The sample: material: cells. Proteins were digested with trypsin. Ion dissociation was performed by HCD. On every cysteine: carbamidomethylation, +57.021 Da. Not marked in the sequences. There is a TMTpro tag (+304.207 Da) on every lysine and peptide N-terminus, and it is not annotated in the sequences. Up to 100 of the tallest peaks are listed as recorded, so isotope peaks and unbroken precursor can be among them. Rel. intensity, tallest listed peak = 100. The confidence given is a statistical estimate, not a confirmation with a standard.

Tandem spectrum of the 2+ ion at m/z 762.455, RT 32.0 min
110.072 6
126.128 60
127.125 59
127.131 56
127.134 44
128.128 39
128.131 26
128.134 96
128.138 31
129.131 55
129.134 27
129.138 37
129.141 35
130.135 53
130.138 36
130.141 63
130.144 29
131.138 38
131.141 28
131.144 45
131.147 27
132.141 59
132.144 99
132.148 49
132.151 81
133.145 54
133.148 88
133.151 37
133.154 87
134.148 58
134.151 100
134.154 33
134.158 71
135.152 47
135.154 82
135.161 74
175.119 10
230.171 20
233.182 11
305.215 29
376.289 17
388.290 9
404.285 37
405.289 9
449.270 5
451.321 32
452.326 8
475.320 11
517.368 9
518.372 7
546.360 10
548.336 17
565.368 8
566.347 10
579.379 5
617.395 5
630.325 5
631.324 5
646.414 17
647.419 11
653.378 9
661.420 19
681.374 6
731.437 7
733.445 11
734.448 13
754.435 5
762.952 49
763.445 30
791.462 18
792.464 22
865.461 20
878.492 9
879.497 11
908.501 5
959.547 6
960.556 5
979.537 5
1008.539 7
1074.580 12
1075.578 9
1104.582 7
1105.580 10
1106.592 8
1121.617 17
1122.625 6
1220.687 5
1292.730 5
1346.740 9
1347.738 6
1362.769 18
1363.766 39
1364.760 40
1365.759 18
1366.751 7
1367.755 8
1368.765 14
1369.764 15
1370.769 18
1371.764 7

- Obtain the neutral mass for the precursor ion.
  That works out to 1522.895 Da: (m/z − 1.00728) × 2.

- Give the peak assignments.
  {"451.32": "y1", "565.37": "y2", "791.46": "y4", "878.49": "y5", "404.29": "b1", "517.37": "b2", "646.41": "b3", "733.45": "b4", "959.55": "b6", "548.34": "y2-17", "376.29": "a1", "305.22": "cleaved tag", "126.13": "tag reporter", "127.13": "tag reporter", "127.13": "tag reporter", "127.13": "tag reporter", "128.13": "tag reporter", "128.13": "tag reporter", "128.13": "tag reporter", "128.14": "tag reporter", "129.13": "tag reporter", "129.13": "tag reporter", "129.14": "tag reporter", "129.14": "tag reporter", "130.14": "tag reporter", "130.14": "tag reporter", "130.14": "tag reporter", "130.14": "tag reporter", "131.14": "tag reporter", "131.14": "tag reporter", "131.14": "tag reporter", "131.15": "tag reporter", "132.14": "tag reporter", "132.14": "tag reporter", "132.15": "tag reporter", "132.15": "tag reporter", "133.15": "tag reporter", "133.15": "tag reporter", "133.15": "tag reporter", "133.15": "tag reporter", "134.15": "tag reporter", "134.15": "tag reporter", "134.15": "tag reporter", "134.16": "tag reporter", "135.15": "tag reporter", "135.15": "tag reporter", "135.16": "tag reporter", "405.29": "b1 isotope", "452.33": "y1 isotope", "647.42": "b3 isotope", "960.56": "b6 isotope"}

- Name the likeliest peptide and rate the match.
  VLESPENK (confident, 99%)

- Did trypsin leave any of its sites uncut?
  The peptide contains none.

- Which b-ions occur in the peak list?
  b1, b2, b3, b4 and b6.

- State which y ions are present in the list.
  y1, y2, y4 and y5.

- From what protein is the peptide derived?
  EH domain-binding protein 1-like protein 1 (EHBP1L1, Q8N3D4), residues 961 to 968.